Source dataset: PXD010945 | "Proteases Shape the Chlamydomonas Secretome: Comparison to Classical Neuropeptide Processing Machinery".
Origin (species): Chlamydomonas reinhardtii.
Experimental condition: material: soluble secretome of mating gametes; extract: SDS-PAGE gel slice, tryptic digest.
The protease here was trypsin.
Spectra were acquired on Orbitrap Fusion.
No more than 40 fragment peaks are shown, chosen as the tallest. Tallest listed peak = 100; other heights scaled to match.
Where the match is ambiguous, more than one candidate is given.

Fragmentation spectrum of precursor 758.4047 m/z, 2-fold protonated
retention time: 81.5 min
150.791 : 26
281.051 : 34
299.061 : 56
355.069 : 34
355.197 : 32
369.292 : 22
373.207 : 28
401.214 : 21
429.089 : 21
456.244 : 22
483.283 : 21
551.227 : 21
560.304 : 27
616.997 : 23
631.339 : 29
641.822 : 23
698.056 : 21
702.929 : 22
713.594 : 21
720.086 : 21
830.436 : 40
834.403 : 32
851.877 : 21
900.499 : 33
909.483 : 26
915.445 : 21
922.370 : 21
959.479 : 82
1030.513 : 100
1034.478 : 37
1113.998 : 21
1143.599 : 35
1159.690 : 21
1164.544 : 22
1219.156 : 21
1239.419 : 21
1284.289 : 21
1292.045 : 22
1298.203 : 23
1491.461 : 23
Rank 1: LTSALAEAQAAAEAAK
Confidence: probable, 90%
Formula: C64H110N18O24
Calculated monoisotopic mass: 1514.7940 Da
Error: +0.5 ppm
Share of listed intensity explained: 32%
Bonds covered: 6 of 15
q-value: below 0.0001
Protein: GRIP domain-containing protein (CHLRE_09g398808v5, A0A2K3DEU8)
Precursor neutral mass: 1514.795 Da
Stretches of unproven order: L1-A4, A8-Q9, A11-K16
Fragment annotation:
150.791 : 26 = ?
281.051 : 34 = ?
299.061 : 56 = ?
355.069 : 34 = ?
355.197 : 32 = b4-18
369.292 : 22 = ?
373.207 : 28 = b4
401.214 : 21 = ?
429.089 : 21 = ?
456.244 : 22 = ?
483.283 : 21 = ?
551.227 : 21 = ?
560.304 : 27 = y6
616.997 : 23 = ?
631.339 : 29 = y7
641.822 : 23 = ?
698.056 : 21 = ?
702.929 : 22 = ?
713.594 : 21 = ?
720.086 : 21 = ?
830.436 : 40 = y9
834.403 : 32 = ?
851.877 : 21 = ?
900.499 : 33 = ?
909.483 : 26 = ?
915.445 : 21 = ?
922.370 : 21 = ?
959.479 : 82 = y10
1030.513 : 100 = y11
1034.478 : 37 = ?
1113.998 : 21 = ?
1143.599 : 35 = y12
1159.690 : 21 = ?
1164.544 : 22 = ?
1219.156 : 21 = ?
1239.419 : 21 = ?
1284.289 : 21 = ?
1292.045 : 22 = ?
1298.203 : 23 = ?
1491.461 : 23 = ?